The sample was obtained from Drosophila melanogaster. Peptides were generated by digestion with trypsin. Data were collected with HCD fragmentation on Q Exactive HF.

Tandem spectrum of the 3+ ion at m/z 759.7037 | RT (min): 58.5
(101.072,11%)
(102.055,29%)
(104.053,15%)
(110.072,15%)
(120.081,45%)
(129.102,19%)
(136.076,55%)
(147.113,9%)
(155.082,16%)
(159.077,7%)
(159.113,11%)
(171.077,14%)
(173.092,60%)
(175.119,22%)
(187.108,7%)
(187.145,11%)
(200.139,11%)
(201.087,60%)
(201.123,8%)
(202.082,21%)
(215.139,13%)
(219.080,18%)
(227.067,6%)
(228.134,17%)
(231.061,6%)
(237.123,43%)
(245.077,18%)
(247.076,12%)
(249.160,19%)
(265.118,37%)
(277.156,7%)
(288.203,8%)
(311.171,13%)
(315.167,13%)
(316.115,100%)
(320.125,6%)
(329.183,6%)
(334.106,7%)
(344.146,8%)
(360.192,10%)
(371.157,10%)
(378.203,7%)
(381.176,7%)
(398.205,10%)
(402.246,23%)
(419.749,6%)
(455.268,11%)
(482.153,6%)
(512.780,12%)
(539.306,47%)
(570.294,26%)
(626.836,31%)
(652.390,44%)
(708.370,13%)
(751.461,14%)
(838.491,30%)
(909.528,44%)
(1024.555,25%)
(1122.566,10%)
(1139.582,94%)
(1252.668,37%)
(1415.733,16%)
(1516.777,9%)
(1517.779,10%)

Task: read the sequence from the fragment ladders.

The precursor at m/z 759.7037 with charge 3+ has a neutral mass of 2276.089 Da.

y series, C-terminal residue first, counted from water plus a proton (19.018):
y1 175.119: +156.101 = R
y2 288.203: +113.084 = L/I
y3 402.246: +114.043 = N
y4 539.306: +137.060 = H
y5 652.390: +113.084 = L/I
y6 751.461: +99.071 = V
y7 838.491: +87.030 = S
y8 909.528: +71.037 = A
y9 1024.555: +115.027 = D
y10 1139.582: +115.027 = tentatively D
y11 1252.668: +113.086 = L/I
y12 1415.733: +163.065 = Y
y13 1516.777: +101.044 = T
Last y ion to MH+: 760.32 = residues not identified by this step

From a start of one proton (1.007), the b ions read from the N-terminal end:
b2 201.087: +200.080 = a gap (could be A + E, or C + P, in either order)
b3 316.115: +115.028 = D

b 316.115 plus y 1516.777 differs from the neutral mass plus two protons by 445.21 = residues not identified by this step

Reading, N- to C-terminus: <200.080>D<445.21>TYL<115.027>DASVLHNLR (unresolved stretches are given as masses). Read L as L or I.

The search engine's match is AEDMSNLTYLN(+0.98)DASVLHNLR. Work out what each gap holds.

AE weighs 200.080, for the gap of 200.080.
MSNL weighs 445.200, for the gap of 445.21.
N(+0.98) weighs 115.027, for the gap of 115.027.
The peptide's calculated mass is 2276.074 Da.

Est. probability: 99%
Identified fragments: {"316.115": "b3", "1139.582": "y10", "201.087": "b2", "173.092": "a2", "136.076": "immonium Y", "539.306": "y4", "652.390": "y5", "909.528": "y8", "237.123": "int TY-28", "265.118": "int TY", "1252.668": "y11", "626.836": "y11^2+", "838.491": "y7", "102.055": "immonium E", "570.294": "y10^2+", "1024.555": "y9", "402.246": "y3", "175.119": "y1", "202.082": "int SN", "249.160": "int YL-28", "219.080": "int MS", "245.077": "int ED", "228.134": "int NL", "1415.733": "y12", "104.053": "immonium M", "110.072": "immonium H", "751.461": "y6", "708.370": "y12^2+", "311.171": "int NLT-18", "215.139": "int LT", "315.167": "int SNL", "512.780": "y9^2+", "247.076": "int DM", "200.139": "int NL-28", "159.113": "int SV-28", "455.268": "y8^2+", "187.145": "int LT-28", "1517.779": "y13 isotope", "360.192": "int LTY-18", "1516.777": "y13", "288.203": "y2", "344.146": "int LN(+0.98)D", "187.108": "int SV", "378.203": "int LTY", "159.077": "int AS", "277.156": "int YL", "334.106": "int DMS", "231.061": "int N(+0.98)D", "329.183": "int NLT", "419.749": "y7^2+", "227.067": "int ED-18"}